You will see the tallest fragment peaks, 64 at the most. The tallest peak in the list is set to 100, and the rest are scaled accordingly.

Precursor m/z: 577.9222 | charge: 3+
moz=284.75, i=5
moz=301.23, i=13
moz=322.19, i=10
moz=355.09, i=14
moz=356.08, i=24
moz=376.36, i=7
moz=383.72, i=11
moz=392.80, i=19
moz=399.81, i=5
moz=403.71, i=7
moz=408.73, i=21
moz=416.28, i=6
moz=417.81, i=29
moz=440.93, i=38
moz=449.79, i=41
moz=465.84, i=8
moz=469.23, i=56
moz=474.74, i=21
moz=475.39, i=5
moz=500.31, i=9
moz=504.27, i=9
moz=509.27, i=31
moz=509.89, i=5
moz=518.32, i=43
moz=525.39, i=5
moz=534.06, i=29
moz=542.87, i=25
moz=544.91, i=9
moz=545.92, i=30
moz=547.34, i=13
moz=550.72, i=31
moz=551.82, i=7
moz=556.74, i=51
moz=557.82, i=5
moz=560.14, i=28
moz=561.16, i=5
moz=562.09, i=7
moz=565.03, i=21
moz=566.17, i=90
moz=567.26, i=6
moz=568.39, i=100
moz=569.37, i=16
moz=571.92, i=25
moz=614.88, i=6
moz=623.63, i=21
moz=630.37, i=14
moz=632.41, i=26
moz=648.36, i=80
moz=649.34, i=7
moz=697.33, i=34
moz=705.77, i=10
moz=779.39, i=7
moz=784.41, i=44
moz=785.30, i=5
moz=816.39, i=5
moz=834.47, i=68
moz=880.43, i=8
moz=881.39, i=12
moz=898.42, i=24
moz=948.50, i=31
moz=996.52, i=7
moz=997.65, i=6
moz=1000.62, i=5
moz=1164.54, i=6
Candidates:
1. (tmt)-DDSTWNSEVM(ox)M(ox)R, 0.99
Modified residues: a TMT 6/10/11-plex tag on the N-terminus, oxidation on M10 and oxidation on M11
Formula: C67[13C]4H111N18[15N]O27S2
Calculated monoisotopic mass: 1730.7443 Da
Cleavages seen: 9 of 11
Organism: Homo sapiens
Assignments: y4++ (284.75), y2 (322.19), y6-H2O++ (383.72), y6++ (392.80), b5++ (417.81), y7++ (449.79), b6-H2O++ (465.84), y3 (469.23), b6++ (474.74), b7-H2O++ (509.27), b7++ (518.32), y8++ (542.87), b3 (547.34), y4 (568.39), y4 isotope (569.37), b9-H2O++ (623.63), b4-H2O (630.37), b9++ (632.41), b4 (648.36), b4 isotope (649.34), y5 (697.33), b10++ (705.77), b11++ (779.39), y6 (784.41), y6 isotope (785.30), b5-H2O (816.39), b5 (834.47), y7-H2O (880.43), y7-NH3 (881.39), y7 (898.42), b6 (948.50), b8 (1164.54)

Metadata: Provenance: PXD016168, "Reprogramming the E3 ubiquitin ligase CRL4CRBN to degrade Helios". Source species: Homo sapiens. Sample details: run type: fraction series; strain: Jurkat; material: cells; health: T-cell acute lymphoblastic leukemia cell line; time: 4 hours; tmt channels: vehicle (DMSO) x3, ALV1 1 µM, ALV2 1 µM; fraction: 8. For digestion, trypsin was used. Fragmentation by CID; spectra measured on Orbitrap Fusion Lumos. Expect fragment mass errors of up to 0.5 m/z.